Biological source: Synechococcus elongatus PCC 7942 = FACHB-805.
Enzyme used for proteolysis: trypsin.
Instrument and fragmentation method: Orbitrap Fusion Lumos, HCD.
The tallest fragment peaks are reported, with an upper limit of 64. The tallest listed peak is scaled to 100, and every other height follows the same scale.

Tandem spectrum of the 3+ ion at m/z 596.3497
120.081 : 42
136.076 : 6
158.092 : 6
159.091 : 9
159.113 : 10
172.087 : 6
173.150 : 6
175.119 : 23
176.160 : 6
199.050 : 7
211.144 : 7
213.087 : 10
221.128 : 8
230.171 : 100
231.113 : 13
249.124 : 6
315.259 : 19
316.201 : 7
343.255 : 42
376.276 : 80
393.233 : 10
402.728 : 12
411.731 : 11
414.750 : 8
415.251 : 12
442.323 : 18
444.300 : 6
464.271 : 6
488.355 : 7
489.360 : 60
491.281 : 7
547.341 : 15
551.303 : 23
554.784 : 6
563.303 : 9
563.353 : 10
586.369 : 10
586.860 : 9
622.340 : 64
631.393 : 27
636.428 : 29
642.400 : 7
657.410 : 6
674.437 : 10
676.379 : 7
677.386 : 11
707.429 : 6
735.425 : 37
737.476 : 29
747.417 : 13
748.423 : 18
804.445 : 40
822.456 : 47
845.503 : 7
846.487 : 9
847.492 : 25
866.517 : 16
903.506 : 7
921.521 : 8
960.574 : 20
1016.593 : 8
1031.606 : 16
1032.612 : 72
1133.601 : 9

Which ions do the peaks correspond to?
m/z 376.28: y1+ +K(tmt)
m/z 489.36: y2+ +L
m/z 636.43: y3+ +F
m/z 737.48: y4+ +T
m/z 866.52: y5+ +E
m/z 393.23: b1+ +(tmt)-Y
m/z 464.27: b2+ +A
m/z 551.30: b3+ +S
m/z 622.34: b4+ +A
m/z 735.43: b5+ +L
m/z 822.46: b6+ +S
m/z 921.52: b7+ +V
m/z 804.45: b6-H2O+
m/z 903.51: b7-H2O+
m/z 1133.60: b9-H2O+
m/z 707.43: a5+
m/z 221.13: internal TF-CO
m/z 231.11: internal TF-H2O
m/z 249.12: internal TF
m/z 120.08: immonium F
m/z 136.08: immonium Y
m/z 230.17: whole tag

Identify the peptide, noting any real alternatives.
(tmt)-YASALSVETFLK(tmt)
Est. probability: 99%
Likely co-fragmented peptide: (tmt)-LVAEGNK(tmt) (2+, m/z 594.87): b2+ 442.32, y3+ 547.34, b4+ 642.40, y4+ 676.38, y5+ 747.42, y6+ 846.49